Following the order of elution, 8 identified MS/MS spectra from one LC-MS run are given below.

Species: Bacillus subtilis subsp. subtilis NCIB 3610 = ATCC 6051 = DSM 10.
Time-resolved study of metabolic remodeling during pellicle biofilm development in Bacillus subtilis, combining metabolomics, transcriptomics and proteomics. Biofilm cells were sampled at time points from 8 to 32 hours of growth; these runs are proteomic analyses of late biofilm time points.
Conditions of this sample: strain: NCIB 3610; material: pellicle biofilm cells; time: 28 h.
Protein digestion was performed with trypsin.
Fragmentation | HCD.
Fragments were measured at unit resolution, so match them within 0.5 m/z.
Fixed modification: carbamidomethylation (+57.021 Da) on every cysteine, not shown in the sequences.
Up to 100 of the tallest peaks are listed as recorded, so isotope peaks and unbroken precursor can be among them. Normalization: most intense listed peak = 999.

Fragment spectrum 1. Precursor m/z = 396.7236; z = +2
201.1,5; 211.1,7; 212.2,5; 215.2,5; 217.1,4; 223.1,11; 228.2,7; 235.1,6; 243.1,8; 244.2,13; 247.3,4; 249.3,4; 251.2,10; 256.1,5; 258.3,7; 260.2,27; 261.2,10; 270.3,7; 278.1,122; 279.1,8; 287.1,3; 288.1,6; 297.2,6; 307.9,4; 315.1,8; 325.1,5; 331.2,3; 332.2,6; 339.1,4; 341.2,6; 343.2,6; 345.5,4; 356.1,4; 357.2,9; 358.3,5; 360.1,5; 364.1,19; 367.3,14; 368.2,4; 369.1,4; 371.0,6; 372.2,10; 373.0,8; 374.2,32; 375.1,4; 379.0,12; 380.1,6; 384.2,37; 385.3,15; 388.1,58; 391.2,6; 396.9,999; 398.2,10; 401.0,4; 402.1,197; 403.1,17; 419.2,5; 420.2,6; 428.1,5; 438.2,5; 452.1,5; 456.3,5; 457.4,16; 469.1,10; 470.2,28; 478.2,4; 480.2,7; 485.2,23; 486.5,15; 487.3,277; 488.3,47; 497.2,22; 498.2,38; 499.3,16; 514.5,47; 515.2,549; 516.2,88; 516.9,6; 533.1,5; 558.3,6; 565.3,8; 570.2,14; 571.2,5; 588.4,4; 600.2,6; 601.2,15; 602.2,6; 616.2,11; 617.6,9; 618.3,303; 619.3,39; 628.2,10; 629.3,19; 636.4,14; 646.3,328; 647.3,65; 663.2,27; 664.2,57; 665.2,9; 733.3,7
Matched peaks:
| m/z | ion |
|---|---|
| 278.1 | y2+ +MK |
| 636.4 | y6+ |
| 402.1 | b4+ |
| 515.2 | b5+ +L |
| 646.3 | b6+ +M |
| 384.2 | b4-H2O+ |
| 497.2 | b5-H2O+ |
| 498.2 | b5-NH3+ |
| 629.3 | b6-NH3+ |
| 403.1 | b4+ iso1 |
| 499.3 | b5-NH3+ iso1 |
| 516.2 | b5+ iso1 |
| 647.3 | b6+ iso1 |
Peptide call: RASSLMK
Estimated confidence: firm, 99%
Explained intensity: 38% | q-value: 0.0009 | Protein's organism: Bacillus subtilis | Order not shown by the fragments: A2-S4

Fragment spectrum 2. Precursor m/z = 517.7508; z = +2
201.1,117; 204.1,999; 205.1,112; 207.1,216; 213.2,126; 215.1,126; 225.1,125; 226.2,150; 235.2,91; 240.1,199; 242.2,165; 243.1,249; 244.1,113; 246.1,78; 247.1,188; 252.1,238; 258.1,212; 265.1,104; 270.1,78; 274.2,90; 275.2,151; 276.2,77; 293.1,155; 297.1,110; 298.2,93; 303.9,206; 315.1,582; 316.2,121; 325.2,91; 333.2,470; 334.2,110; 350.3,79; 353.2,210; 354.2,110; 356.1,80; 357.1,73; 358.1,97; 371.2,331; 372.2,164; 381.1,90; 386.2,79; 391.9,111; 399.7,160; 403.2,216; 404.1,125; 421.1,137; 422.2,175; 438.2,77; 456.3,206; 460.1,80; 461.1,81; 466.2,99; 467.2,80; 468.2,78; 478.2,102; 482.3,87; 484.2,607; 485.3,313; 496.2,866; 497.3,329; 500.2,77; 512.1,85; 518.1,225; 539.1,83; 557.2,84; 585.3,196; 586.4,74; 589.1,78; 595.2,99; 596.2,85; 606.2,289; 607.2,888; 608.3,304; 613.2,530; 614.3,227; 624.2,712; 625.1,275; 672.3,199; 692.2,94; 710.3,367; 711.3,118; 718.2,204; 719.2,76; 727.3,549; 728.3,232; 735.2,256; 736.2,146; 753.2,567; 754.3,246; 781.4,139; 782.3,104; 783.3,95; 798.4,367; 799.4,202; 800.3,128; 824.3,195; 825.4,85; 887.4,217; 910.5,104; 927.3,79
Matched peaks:
| m/z | ion |
|---|---|
| 275.2 | y2+ +QK |
| 422.2 | y3+ +F |
| 585.3 | y4+ +Y |
| 672.3 | y5+ +S |
| 887.4 | y7+ +SQ |
| 235.2 | b2+ +FS |
| 613.2 | b5+ +QSY |
| 595.2 | b5-H2O+ |
| 207.1 | a2+ |
| 586.4 | y4+ iso1 |
| 614.3 | b5+ iso1 |
Peptide call: FSQSYFQK
Estimated confidence: good, 90%
Explained intensity: 11% | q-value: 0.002 | Protein's organism: Bacillus subtilis | Order not shown by the fragments: Q7-K8

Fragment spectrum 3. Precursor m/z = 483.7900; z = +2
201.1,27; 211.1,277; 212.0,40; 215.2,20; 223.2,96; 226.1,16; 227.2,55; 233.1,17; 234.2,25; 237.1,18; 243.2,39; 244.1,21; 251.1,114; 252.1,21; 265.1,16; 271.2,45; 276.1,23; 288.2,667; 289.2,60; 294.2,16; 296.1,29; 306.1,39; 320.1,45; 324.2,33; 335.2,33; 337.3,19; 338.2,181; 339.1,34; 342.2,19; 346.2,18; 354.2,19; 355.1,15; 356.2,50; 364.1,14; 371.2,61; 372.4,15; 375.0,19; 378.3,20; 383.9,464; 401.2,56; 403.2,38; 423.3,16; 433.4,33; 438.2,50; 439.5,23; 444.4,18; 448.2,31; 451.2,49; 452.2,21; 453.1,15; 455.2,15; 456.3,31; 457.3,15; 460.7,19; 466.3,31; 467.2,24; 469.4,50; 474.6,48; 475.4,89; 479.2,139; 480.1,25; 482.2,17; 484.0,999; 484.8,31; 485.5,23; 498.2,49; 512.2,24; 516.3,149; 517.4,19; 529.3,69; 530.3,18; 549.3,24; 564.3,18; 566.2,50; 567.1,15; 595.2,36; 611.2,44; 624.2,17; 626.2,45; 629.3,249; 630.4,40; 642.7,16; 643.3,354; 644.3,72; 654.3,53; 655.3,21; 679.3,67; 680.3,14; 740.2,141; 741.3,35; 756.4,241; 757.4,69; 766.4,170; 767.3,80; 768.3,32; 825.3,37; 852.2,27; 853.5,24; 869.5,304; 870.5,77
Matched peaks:
| m/z | ion |
|---|---|
| 288.2 | y2+ +LR |
| 403.2 | y3+ +D |
| 516.3 | y4+ +I |
| 629.3 | y5+ +L |
| 766.4 | y6+ +H |
| 383.9 | y6++ |
| 201.1 | b2+ +TV |
| 338.2 | b3+ +H |
| 451.2 | b4+ +L |
| 564.3 | b5+ +I |
| 679.3 | b6+ +D |
| 271.2 | y2-NH3+ |
| 320.1 | b3-H2O+ |
| 517.4 | y4+ iso1 |
| 630.4 | y5+ iso1 |
| 680.3 | b6+ iso1 |
| 767.3 | y6+ iso1 |
Peptide call: TVHLIDLR
Estimated confidence: firm, 99%
Explained intensity: 32% | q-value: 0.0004 | Protein's organism: Bacillus subtilis | Order not shown by the fragments: T1-V2, L7-R8

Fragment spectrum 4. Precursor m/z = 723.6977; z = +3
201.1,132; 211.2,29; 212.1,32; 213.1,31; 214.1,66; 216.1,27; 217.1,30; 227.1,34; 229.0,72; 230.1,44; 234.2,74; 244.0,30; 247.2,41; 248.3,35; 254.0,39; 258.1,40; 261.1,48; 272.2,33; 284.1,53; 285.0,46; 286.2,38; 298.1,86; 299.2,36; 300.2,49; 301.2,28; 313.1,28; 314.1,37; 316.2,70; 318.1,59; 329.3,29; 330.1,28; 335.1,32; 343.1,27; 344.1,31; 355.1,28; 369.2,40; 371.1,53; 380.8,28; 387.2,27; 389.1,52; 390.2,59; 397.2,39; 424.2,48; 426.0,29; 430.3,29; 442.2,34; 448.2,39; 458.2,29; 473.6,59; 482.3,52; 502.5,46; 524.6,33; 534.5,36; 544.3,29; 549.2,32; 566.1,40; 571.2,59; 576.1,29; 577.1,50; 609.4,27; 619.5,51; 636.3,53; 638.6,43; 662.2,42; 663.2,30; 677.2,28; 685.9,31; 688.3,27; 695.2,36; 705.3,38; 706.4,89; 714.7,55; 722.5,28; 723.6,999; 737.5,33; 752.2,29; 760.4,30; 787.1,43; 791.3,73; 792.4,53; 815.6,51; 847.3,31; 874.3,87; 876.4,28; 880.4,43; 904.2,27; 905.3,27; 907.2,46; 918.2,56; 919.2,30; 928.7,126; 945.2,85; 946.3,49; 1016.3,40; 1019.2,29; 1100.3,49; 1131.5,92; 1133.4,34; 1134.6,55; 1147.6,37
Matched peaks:
| m/z | ion |
|---|---|
| 502.5 | y4+ |
| 760.4 | y6+ +EE |
| 380.8 | y6++ |
| 1134.6 | y9+ +QVF |
| 636.3 | y10++ +H |
| 685.9 | y11++ +V |
| 787.1 | y13++ +MA |
| 815.6 | y14++ +G |
| 544.3 | y14+++ |
| 928.7 | y16++ +PE |
| 619.5 | y16+++ |
| 201.1 | b2+ +AE |
| 314.1 | b3+ +L |
| 705.3 | b13++ |
Peptide call: AELPEGMAVHQVFEEQAKR
Estimated confidence: firm, 99%
Explained intensity: 14% | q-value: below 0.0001 | Protein's organism: Bacillus subtilis | Order not shown by the fragments: A1-E2, P4-E5, M7-A8, Q11-F13, Q16-R19

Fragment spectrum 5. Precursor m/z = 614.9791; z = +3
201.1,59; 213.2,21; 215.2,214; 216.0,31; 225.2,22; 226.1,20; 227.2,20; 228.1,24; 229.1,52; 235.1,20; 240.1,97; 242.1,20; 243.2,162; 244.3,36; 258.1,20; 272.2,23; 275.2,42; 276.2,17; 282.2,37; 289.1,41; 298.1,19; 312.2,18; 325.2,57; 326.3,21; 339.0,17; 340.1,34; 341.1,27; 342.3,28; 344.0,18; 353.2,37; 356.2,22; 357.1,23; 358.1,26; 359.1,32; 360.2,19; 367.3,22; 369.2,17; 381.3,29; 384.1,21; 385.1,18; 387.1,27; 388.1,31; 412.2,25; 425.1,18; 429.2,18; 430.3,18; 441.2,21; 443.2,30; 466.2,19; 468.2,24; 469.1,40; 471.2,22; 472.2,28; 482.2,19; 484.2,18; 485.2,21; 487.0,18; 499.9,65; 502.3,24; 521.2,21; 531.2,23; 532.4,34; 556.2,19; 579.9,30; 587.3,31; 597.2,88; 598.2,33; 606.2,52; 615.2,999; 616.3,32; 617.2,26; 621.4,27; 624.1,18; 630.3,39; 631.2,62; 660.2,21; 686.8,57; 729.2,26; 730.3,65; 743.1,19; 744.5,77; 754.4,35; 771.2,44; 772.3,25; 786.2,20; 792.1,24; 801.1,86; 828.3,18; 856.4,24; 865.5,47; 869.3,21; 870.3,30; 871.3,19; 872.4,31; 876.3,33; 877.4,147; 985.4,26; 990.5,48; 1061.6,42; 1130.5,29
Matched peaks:
| m/z | ion |
|---|---|
| 275.2 | y2+ +KK |
| 388.1 | y3+ +I |
| 754.4 | y6+ +HND |
| 869.3 | y7+ +D |
| 1130.5 | y9+ +NF |
| 630.3 | y10++ +E |
| 686.8 | y11++ +I |
| 744.5 | y12++ +D |
| 801.1 | y13++ +I |
| 865.5 | y14++ +E |
| 243.2 | b2+ +IE |
| 356.2 | b3+ +I |
| 471.2 | b4+ +D |
| 499.9 | y8-H2O++ |
| 215.2 | a2+ |
Peptide call: IEIDIENFDHNDIKK
Estimated confidence: firm, 99%
Explained intensity: 21% | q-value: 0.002 | Protein's organism: Bacillus subtilis | Order not shown by the fragments: N7-F8, H10-D12

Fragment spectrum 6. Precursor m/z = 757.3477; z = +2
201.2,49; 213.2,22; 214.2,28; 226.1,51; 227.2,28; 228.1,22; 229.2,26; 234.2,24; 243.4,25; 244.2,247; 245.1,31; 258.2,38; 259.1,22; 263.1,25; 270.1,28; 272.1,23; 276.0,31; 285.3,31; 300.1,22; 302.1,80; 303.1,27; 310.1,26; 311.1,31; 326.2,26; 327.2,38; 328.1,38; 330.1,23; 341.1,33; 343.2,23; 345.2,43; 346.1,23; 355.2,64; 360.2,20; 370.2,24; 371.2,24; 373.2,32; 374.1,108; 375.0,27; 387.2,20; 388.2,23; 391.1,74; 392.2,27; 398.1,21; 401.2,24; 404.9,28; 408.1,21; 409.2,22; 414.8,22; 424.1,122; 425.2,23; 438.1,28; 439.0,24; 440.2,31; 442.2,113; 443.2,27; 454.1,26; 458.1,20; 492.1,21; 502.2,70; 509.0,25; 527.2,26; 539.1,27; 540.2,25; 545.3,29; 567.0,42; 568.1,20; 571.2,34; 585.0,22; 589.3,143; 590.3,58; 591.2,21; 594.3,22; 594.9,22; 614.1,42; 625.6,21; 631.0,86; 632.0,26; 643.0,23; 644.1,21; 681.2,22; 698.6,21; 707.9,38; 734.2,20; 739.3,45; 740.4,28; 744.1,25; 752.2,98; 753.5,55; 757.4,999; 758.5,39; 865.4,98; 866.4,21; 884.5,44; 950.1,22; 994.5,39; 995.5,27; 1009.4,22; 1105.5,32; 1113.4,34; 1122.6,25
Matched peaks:
| m/z | ion |
|---|---|
| 244.2 | y2+ +PK |
| 345.2 | y3+ +T |
| 442.2 | y4+ +P |
| 589.3 | y5+ +F |
| 752.2 | y6+ +Y |
| 865.4 | y7+ +L |
| 994.5 | y8+ +E |
| 1122.6 | y9+ +Q |
| 226.1 | y2-H2O+ |
| 327.2 | y3-H2O+ |
| 328.1 | y3-NH3+ |
| 571.2 | y5-H2O+ |
| 1105.5 | y9-NH3+ |
| 374.1 | b3-H2O+ |
| 502.2 | b4-H2O+ |
| 492.1 | a4+ |
| 424.1 | y4-H2O+ or y7-H2O++ |
| 375.0 | b3-H2O+ iso1 |
| 443.2 | y4+ iso1 |
| 590.3 | y5+ iso1 |
| 866.4 | y7+ iso1 |
| 995.5 | y8+ iso1 |
Peptide call: EDM[Oxidation]QELYFPTPK
Estimated confidence: firm, 99%
Explained intensity: 31% | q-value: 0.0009 | Protein's organism: Bacillus subtilis | Order not shown by the fragments: E1-M3, P11-K12

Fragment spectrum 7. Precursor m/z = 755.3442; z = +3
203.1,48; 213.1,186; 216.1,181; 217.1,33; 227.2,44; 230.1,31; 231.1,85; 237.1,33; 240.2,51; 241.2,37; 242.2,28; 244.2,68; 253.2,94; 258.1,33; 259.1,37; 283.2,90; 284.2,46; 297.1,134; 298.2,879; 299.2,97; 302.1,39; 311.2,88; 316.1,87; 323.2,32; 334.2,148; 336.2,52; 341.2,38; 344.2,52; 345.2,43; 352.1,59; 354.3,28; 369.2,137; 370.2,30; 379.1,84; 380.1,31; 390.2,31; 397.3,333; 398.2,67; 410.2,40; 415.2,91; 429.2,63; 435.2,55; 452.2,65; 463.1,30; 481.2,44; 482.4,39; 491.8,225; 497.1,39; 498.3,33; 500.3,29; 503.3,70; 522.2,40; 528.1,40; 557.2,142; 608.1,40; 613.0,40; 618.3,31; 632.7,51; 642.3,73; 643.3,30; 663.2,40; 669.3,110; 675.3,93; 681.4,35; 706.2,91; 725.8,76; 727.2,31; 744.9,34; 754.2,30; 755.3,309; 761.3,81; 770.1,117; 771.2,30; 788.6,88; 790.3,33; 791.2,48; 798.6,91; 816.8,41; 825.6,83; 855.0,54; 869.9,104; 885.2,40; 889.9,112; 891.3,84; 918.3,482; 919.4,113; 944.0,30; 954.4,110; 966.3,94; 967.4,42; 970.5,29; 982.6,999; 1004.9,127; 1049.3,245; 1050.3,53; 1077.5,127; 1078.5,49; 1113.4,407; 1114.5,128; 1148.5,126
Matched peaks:
| m/z | ion |
|---|---|
| 390.2 | y3+ +SRK |
| 503.3 | y4+ +I |
| 618.3 | y5+ +D |
| 675.3 | y6+ +G |
| 790.3 | y7+ +D |
| 891.3 | y8+ +T |
| 1077.5 | y10+ +GE |
| 613.0 | y11++ +F |
| 744.9 | y13++ +TY |
| 788.6 | y14++ +S |
| 869.9 | y15++ +Y |
| 216.1 | b2+ +TN |
| 379.1 | b3+ +Y |
| 380.1 | b3+ iso1 |
| 1078.5 | y10+ iso1 |
Peptide call: TNYFYSTYFGETDGDISRK
Estimated confidence: good, 90%
Explained intensity: 11% | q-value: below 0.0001 | Protein's organism: Bacillus subtilis | Order not shown by the fragments: T1-N2, T7-Y8, G10-E11, S17-K19

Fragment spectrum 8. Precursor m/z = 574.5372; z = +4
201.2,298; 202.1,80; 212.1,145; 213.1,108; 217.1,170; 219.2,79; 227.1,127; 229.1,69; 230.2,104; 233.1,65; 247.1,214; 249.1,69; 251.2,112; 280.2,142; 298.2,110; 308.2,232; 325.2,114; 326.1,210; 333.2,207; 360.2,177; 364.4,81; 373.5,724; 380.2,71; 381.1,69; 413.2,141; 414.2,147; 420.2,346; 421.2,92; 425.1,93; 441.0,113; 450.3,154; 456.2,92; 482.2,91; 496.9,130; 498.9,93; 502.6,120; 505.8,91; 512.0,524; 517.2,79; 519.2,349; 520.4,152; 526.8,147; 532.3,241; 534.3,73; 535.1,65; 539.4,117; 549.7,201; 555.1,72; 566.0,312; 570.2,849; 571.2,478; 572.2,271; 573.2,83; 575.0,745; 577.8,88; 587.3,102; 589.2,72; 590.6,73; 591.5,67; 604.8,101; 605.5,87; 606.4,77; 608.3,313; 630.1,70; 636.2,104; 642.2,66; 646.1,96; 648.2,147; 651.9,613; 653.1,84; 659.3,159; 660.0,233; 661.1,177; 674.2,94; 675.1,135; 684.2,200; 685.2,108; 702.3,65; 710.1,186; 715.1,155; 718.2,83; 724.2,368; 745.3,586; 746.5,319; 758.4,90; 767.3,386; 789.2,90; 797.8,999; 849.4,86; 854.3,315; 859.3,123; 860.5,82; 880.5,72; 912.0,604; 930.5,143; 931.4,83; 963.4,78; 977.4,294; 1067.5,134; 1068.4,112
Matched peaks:
| m/z | ion |
|---|---|
| 333.2 | y2+ +WK |
| 420.2 | y3+ +S |
| 519.2 | y4+ +V |
| 648.2 | y5+ +E |
| 745.3 | y6+ +P |
| 859.3 | y7+ +N |
| 930.5 | y8+ +A |
| 1067.5 | y9+ +H |
| 534.3 | y9++ |
| 659.3 | y11++ +HL |
| 724.2 | y12++ +E |
| 797.8 | y13++ +F |
| 854.3 | y14++ +I |
| 608.3 | y15+++ +D |
| 651.9 | y16+++ +M |
| 230.2 | b2+ +QT |
| 589.2 | b5+ +IMD |
| 702.3 | b6+ +I |
| 849.4 | b7+ +F |
| 212.1 | b2-H2O+ |
| 326.1 | b3-NH3+ |
| 456.2 | b4-H2O+ or b11+++ |
| 570.2 | precursor-H2O++++ |
| 421.2 | y3+ iso1 |
| 931.4 | y8+ iso1 |
| 1068.4 | y9+ iso1 |
Peptide call: QTIMDIFEHLHANPEVSWK
Estimated confidence: firm, 99%
Explained intensity: 36% | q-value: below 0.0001 | Protein's organism: Bacillus subtilis | Order not shown by the fragments: Q1-T2, H9-L10, W18-K19